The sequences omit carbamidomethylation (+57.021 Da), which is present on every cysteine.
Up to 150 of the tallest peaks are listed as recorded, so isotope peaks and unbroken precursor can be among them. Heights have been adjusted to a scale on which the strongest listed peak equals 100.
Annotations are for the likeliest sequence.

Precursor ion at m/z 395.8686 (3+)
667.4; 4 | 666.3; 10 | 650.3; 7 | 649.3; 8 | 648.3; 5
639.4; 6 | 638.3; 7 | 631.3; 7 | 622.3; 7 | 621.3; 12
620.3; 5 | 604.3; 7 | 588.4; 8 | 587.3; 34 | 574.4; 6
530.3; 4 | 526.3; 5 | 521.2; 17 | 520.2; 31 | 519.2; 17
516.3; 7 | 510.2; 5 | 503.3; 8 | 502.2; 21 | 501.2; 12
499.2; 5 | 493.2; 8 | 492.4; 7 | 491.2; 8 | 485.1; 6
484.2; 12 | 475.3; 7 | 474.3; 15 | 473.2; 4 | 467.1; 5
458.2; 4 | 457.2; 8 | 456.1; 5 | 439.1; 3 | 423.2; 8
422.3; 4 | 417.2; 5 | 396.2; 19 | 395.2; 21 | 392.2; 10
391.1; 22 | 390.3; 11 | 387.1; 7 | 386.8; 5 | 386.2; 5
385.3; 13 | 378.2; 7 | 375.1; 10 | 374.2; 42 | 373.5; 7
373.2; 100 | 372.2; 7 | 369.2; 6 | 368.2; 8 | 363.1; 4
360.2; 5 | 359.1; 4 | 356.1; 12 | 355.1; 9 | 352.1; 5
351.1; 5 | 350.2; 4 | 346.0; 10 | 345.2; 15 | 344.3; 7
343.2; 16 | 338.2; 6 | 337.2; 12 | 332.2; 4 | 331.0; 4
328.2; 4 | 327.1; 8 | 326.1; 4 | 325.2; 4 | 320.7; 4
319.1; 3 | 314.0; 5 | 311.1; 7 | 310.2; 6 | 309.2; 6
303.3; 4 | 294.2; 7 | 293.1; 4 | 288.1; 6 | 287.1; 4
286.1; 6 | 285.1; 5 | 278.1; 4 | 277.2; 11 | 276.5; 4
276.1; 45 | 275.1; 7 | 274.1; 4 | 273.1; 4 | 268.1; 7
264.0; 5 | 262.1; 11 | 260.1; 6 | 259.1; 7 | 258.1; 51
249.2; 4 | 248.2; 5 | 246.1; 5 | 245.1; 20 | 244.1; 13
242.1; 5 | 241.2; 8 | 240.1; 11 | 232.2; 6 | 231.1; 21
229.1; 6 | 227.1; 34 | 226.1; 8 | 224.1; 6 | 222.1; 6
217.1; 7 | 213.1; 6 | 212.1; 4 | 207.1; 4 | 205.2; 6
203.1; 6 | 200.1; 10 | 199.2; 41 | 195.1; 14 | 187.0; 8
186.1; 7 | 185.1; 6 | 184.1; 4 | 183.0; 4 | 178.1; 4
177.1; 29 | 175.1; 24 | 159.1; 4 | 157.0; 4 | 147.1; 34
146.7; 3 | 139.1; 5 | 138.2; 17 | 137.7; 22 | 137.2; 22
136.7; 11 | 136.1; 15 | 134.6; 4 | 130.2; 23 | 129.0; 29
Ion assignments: [(147.1, "y1"), (373.2, "y3"), (519.2, "b4"), (666.3, "b5"), (129.0, "y1-H2O"), (355.1, "y3-H2O"), (501.2, "b4-H2O"), (258.1, "b2-H2O or y2-H2O"), (276.1, "y2 or b2"), (520.2, "y4 or b8^2+")]
Candidate: KFNEFFPEK (99%)
Modified residues: none
Mass error: -2.2 ppm
Cleavages seen: 4 of 8
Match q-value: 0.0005
Protein match: ThiJ/PfpI (Tery_5019, Q10UZ3)
Residues whose order the peaks leave open: K1-E4, P7-E8

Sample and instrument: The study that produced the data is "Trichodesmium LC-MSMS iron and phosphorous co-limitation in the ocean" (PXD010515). The sample derives from Trichodesmium erythraeum IMS101. Digestion protease: trypsin. Note that the instrument was Orbitrap Fusion. Low-resolution MS/MS; allow 0.5 m/z on fragment masses.